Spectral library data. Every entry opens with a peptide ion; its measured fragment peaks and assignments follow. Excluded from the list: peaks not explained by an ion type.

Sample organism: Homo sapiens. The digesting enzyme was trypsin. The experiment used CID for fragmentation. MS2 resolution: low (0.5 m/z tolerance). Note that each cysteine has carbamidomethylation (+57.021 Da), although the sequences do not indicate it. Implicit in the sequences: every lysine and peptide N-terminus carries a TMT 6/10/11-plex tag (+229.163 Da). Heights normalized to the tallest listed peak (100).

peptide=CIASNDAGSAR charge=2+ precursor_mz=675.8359
461.2,24 (y5); 462.1,2 (y5 iso1); 503.1,7 (b2); 644.2,100 (b4-NH3); 645.2,3 (b4-NH3 iso1);
666.8,14 (prec-H2O++); 890.2,27 (b6); 891.1,6 (b6 iso1); 961.3,8 (y10 or b7)
Chance of being right: 98%